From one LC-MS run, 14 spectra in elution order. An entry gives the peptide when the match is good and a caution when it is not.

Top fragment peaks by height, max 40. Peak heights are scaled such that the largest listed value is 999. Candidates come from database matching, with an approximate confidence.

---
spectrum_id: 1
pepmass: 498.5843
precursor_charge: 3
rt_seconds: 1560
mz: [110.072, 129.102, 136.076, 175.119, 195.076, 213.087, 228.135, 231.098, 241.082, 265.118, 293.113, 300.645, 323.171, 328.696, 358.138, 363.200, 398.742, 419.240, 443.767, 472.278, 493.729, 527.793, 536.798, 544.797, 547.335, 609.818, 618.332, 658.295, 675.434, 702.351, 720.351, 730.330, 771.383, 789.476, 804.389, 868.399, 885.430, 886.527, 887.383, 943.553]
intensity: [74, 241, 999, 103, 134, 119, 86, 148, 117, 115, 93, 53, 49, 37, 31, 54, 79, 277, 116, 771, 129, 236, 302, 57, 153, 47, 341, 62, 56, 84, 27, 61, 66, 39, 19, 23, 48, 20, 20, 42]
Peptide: EEYEGPNKKPRF - 99%
Modifications: none
Monoisotopic mass: 1492.7310 Da
Ion assignments: {"136.076": "Imm-Y", "472.278": "y8 2+", "618.332": "y10 2+", "536.798": "y9 2+", "419.240": "y3", "527.793": "y9-H2O 2+", "547.335": "y4", "231.098": "a2", "241.082": "b2-H2O", "443.767": "y7 2+", "265.118": "internal EY-CO", "293.113": "internal EY", "675.434": "y5", "609.818": "y10-NH3 2+", "943.553": "y8", "789.476": "y6", "886.527": "y7"}

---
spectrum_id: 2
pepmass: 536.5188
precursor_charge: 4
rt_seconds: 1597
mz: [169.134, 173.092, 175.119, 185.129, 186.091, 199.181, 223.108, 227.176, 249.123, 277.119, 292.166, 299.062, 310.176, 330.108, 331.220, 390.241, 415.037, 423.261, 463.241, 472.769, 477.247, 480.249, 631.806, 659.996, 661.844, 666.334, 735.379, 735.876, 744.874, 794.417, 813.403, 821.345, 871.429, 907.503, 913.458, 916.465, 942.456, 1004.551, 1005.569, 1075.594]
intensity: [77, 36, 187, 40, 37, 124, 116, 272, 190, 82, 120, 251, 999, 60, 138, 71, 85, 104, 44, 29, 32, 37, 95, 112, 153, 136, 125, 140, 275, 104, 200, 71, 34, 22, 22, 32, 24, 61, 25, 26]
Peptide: FELQHGTEEQQEEVRKR - 90%
Modifications: none
Monoisotopic mass: 2142.0454 Da
Ion assignments: {"744.874": "y12 2+", "249.123": "a2", "175.119": "y1", "735.876": "y12-H2O 2+", "277.119": "b2", "472.769": "y7 2+"}

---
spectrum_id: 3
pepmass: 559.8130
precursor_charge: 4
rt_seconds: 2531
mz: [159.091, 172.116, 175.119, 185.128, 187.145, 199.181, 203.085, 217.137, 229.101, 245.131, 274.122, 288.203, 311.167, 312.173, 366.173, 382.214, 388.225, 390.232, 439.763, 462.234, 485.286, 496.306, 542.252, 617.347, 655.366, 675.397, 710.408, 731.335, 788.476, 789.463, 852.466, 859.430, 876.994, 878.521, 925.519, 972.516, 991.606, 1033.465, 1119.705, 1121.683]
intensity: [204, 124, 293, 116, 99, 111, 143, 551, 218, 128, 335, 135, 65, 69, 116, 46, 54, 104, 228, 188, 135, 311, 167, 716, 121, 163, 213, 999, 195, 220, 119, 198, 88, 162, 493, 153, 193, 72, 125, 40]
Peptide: AAMLPGARKPATVLKPGDWEK - 90%
Modifications: none
Monoisotopic mass: 2235.2198 Da
Ion assignments: {"731.335": "y6", "617.347": "y17 3+", "217.137": "internal ML-CO", "925.519": "y17 2+", "274.122": "b3", "159.091": "Imm-W", "859.430": "y7", "462.234": "y3", "972.516": "y8", "203.085": "internal AM", "245.131": "internal ML", "366.173": "y6 2+", "876.994": "y16 2+"}

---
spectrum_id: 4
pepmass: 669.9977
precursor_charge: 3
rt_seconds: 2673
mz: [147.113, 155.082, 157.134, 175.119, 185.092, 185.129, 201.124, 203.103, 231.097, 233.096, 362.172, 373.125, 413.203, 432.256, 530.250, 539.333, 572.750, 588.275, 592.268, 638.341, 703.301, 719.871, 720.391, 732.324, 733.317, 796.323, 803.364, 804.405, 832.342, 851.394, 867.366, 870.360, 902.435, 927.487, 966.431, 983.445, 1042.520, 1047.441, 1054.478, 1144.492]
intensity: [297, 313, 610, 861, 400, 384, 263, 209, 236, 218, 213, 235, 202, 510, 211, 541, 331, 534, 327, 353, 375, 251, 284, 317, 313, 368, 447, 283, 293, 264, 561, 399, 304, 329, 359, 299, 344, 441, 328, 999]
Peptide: TETTHYPENFDLKGSLR - 90%
Modifications: none
Monoisotopic mass: 2006.9698 Da
Ion assignments: {"175.119": "y1", "432.256": "y4", "638.341": "y11 2+", "733.317": "b6", "719.871": "y12 2+", "231.097": "b2", "203.103": "a2"}

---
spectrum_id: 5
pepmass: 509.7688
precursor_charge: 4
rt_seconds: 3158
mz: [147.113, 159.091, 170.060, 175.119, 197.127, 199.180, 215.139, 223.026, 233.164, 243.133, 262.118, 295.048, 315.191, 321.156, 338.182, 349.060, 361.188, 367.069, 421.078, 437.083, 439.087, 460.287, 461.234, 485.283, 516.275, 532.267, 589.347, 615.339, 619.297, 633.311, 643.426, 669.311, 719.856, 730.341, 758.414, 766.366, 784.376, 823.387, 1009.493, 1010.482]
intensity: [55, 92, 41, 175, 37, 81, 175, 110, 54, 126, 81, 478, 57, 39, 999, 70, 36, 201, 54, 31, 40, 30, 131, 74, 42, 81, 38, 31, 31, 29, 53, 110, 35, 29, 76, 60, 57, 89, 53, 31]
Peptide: IELLEATEKSVGPPEMHR - 90%
Modifications: none
Monoisotopic mass: 2035.0408 Da
Ion assignments: {"175.119": "y1", "215.139": "a2", "243.133": "b2", "669.311": "y5", "823.387": "y7", "766.366": "y6", "784.376": "y14 2+", "1009.493": "y9", "719.856": "y13 2+"}

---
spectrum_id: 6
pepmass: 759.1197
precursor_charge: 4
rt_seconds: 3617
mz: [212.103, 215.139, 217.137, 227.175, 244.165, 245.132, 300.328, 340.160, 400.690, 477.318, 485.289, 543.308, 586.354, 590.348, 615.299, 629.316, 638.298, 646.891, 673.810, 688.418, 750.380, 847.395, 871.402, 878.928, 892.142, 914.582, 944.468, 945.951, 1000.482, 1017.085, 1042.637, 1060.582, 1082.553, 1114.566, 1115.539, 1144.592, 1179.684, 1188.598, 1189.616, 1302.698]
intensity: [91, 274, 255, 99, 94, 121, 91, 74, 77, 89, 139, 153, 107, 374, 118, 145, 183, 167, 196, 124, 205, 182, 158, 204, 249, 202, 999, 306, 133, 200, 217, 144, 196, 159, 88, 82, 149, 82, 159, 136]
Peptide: MIQNQNAAFQPNQYQMLGGPGGYPPRR - 60%
Ion assignments: {"944.468": "y17 2+", "217.137": "a2", "871.402": "b8", "1000.482": "b9-H2O", "245.132": "b2", "615.299": "b5", "212.103": "internal GGP", "340.160": "internal QPN"}

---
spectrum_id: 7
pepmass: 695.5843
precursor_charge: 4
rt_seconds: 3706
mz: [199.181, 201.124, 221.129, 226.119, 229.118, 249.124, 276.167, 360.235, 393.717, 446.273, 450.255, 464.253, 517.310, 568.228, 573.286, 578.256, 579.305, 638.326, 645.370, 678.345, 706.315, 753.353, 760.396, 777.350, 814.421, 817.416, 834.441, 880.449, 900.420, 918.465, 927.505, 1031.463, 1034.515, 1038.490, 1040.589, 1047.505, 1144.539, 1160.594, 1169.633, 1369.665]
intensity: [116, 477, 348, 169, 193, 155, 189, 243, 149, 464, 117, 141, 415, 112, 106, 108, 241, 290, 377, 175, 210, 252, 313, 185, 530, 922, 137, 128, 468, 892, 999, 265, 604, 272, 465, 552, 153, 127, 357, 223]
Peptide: FTGTNIAPDEHVQPQLMFDYDGKR - 90%
Modifications: none
Monoisotopic mass: 2778.3072 Da
Ion assignments: {"900.420": "y7", "221.129": "a2", "638.326": "y5", "1031.463": "y8", "753.353": "y6", "360.235": "y3", "1369.665": "y11", "249.124": "b2", "1144.539": "y9"}
Another precursor seems to contribute: AAGPDRFVLLETGDQAGITR (3+, m/z 696.37): y2 276.167, y4 446.273, y5 517.310, y6 645.370, y7 760.396, b8 814.421, y8 817.416, y9 918.465, b9 927.505, b10 1040.589, y10 1047.505, y11 1160.594, b11 1169.633

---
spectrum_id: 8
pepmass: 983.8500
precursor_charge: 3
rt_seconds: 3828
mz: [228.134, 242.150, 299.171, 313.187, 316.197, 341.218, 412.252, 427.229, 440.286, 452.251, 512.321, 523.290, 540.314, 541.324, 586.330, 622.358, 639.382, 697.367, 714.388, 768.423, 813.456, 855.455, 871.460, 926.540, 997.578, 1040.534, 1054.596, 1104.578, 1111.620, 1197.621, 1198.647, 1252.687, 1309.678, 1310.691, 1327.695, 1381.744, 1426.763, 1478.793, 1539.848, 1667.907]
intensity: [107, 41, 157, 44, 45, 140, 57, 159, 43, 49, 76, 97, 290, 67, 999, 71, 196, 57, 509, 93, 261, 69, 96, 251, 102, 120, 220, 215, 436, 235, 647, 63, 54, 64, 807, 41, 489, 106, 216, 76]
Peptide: TAPTSTIAPGVVMASSPALPTQPAEEAARK - 60%
Ion assignments: {"1197.621": "y11", "427.229": "y8-H2O 2+", "1478.793": "y14", "871.460": "y8", "1310.691": "y12", "1381.744": "y13", "242.150": "a3"}

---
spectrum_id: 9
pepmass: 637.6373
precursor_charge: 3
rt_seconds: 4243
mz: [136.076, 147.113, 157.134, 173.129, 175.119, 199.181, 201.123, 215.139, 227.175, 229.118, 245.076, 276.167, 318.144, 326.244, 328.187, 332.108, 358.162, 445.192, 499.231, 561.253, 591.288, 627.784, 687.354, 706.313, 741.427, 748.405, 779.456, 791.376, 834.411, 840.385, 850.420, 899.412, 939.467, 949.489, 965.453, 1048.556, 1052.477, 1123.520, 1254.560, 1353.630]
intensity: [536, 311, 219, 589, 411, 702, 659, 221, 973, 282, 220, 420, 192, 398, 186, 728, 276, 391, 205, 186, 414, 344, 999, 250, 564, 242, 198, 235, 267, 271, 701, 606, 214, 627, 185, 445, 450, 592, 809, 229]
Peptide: ISEDLVMASMKDWETR - 99%
Modifications: none
Monoisotopic mass: 1909.8914 Da
Ion assignments: {"1254.560": "y10", "332.108": "internal SED", "201.123": "b2", "899.412": "y15 2+", "1123.520": "y9", "173.129": "a2", "1052.477": "y8", "276.167": "y2", "591.288": "y4", "175.119": "y1", "445.192": "b4", "627.784": "y10 2+", "229.118": "internal DL", "358.162": "internal EDL", "834.411": "y6", "706.313": "y5", "791.376": "y13 2+", "1353.630": "y11", "245.076": "internal ED", "328.187": "internal DLV", "561.253": "internal MKDW", "965.453": "y7"}

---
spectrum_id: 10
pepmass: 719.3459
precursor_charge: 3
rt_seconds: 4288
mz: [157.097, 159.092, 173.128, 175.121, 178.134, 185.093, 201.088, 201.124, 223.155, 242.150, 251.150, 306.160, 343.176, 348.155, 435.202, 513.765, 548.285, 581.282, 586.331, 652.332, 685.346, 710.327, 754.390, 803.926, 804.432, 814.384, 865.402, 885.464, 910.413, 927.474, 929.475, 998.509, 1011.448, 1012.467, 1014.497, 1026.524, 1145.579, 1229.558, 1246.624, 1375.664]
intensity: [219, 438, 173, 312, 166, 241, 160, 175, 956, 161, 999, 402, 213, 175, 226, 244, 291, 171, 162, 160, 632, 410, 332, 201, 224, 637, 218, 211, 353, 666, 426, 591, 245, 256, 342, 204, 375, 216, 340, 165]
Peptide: HLSGWEAETFALEHLEMR - 99%
Modifications: none
Monoisotopic mass: 2155.0157 Da
Ion assignments: {"251.150": "b2", "223.155": "a2", "927.474": "y7", "814.384": "y6", "685.346": "y5", "998.509": "y8", "159.092": "Imm-W", "710.327": "b6", "306.160": "y2", "1145.579": "y9", "910.413": "b8", "1246.624": "y10", "175.121": "y1", "548.285": "y4", "1011.448": "b9", "435.202": "y3", "1229.558": "b11", "343.176": "y5 2+", "201.124": "internal LS", "173.128": "internal LS-CO", "581.282": "b5", "1375.664": "y11", "201.088": "internal EA"}

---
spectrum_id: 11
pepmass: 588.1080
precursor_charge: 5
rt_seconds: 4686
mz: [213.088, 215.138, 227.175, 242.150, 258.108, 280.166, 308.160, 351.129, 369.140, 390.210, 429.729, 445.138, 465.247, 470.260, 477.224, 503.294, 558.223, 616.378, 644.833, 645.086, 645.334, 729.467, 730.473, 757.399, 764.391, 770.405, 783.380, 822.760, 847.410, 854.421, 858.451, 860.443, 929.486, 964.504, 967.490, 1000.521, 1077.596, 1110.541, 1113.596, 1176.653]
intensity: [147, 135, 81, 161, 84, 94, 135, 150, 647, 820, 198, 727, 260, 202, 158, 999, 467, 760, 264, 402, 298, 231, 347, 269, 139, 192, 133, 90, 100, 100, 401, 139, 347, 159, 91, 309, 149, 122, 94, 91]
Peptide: ETLQELYKEFKGDEILAATMRPPEK - 90%
Modifications: none
Monoisotopic mass: 2935.5001 Da
Ion assignments: {"858.451": "y7", "929.486": "y8", "1000.521": "y9", "757.399": "y6", "465.247": "y8 2+", "470.260": "y4", "429.729": "y7 2+", "213.088": "b2-H2O", "764.391": "y14 2+", "847.410": "b14-NH3 2+", "1113.596": "y10"}

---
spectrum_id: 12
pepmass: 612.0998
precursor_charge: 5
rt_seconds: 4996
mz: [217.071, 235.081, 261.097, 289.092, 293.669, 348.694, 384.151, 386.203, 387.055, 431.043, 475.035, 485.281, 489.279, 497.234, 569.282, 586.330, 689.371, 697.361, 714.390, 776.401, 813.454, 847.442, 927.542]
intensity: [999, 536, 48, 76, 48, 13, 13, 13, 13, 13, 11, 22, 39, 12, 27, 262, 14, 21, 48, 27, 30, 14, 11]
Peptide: SSSGLLEWDSKSDALETLGFLNHYQMK - 60%
Ion assignments: {"569.282": "y4"}

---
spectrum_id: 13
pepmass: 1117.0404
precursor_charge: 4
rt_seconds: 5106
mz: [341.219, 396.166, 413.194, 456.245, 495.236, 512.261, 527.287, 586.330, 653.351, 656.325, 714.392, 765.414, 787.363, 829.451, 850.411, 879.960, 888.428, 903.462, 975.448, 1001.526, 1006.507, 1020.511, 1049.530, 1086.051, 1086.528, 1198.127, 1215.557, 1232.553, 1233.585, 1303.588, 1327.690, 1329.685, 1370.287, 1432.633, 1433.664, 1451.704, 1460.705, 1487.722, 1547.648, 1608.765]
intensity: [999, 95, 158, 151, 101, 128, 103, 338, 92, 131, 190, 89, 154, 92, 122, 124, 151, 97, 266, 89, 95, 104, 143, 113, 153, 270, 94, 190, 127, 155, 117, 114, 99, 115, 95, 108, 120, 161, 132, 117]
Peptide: QFHVLLSTIHELQQTLENDDKLSEVDEAQESTMEADPKP - 90%
Modifications: none
Monoisotopic mass: 4464.1279 Da
Ion assignments: {"341.219": "y3", "975.448": "y9", "1232.553": "y11", "413.194": "b3", "1303.588": "y12", "787.363": "y7", "456.245": "y4", "888.428": "y8", "1547.648": "y14", "656.325": "y6", "512.261": "b4", "879.960": "b15-NH3 2+", "1608.765": "b28-NH3 2+", "1432.633": "y13", "527.287": "y5", "495.236": "b4-NH3", "396.166": "b3-NH3", "1215.557": "y22-H2O 2+", "653.351": "b11 2+", "829.451": "b14-NH3 2+", "765.414": "b13-NH3 2+"}

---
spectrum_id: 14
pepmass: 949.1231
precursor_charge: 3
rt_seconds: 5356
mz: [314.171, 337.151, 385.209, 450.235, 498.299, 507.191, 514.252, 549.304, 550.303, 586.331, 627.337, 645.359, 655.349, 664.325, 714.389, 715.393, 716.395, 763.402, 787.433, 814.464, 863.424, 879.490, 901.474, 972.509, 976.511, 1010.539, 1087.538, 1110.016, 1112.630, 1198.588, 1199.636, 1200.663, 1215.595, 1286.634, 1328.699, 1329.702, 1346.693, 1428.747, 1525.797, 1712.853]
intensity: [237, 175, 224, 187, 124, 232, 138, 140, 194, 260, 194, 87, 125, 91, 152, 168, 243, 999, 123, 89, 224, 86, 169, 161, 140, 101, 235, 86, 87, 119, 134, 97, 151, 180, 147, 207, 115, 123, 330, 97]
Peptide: ALEALEPMYDPDTLAQDANAAQQELK - 99%
Modifications: none
Monoisotopic mass: 2844.3488 Da
Ion assignments: {"716.395": "y6", "314.171": "b3", "1087.538": "y10", "507.191": "internal PMYD", "385.209": "b4", "627.337": "b6", "1286.634": "y12", "901.474": "y8", "972.509": "y9", "1215.595": "y11", "498.299": "b5", "787.433": "y7", "1712.853": "y16", "645.359": "y5", "1110.016": "y20 2+"}

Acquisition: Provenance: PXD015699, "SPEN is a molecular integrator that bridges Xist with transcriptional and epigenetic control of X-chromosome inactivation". Sample species: Mus musculus. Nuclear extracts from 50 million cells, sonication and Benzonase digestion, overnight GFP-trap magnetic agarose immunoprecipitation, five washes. The enzyme used for digestion was trypsin. Instrument: Q Exactive HF-X, HCD.